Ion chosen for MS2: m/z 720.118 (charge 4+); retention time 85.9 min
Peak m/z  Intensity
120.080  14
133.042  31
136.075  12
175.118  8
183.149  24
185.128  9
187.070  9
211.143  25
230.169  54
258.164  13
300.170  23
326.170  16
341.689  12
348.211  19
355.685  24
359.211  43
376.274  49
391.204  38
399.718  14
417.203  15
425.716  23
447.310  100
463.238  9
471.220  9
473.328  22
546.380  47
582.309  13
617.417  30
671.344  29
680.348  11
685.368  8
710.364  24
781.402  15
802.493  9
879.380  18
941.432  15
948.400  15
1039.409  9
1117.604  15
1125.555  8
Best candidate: (+229.16)-EPGS(+79.97)QAC(+57.02)LAIDPLVGEEGGAAVAK(+229.16), 99%
Modified residues: a TMT 6/10/11-plex tag on the N-terminus, phosphorylation on S4, carbamidomethylation on C7 and a TMT 6/10/11-plex tag on K24
Chemical formula: C115[13C]8H204N29[15N]2O43PS
Monoisotopic mass: 2876.4397 Da
Protein match: Interleukin-17 receptor A (IL17RA, Q96F46)
Neutral mass: 2876.443 Da
Peaks accounted for:
  376.274 y(1) +K(+229.16)
  447.310 y(2) +A
  546.380 y(3) +V
  617.417 y(4) +A
  802.493 y(7) +GGA
  1117.604 y(10) +GEE
  359.211 b(1) +(+229.16)-E
  879.380 b(6)
  1039.409 b(7) +C(+57.02)
  582.309 b(4)-H3PO4
  710.364 b(5)-H3PO4
  781.402 b(6)-H3PO4
  941.432 b(7)-H3PO4
  1125.555 b(9)-H3PO4
  183.149 int. PL-CO
  185.128 int. LA
  187.070 int. GE
  211.143 int. PL
  326.170 int. IDP
  133.042 immonium C(cam)
  230.169 tag ion

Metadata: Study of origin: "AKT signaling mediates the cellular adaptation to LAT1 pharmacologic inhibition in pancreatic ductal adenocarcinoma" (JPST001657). Material from Homo sapiens was analysed. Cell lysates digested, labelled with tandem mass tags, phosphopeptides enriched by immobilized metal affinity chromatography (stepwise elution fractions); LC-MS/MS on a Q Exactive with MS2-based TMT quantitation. For digestion, trypsin was used. The data come from Q Exactive.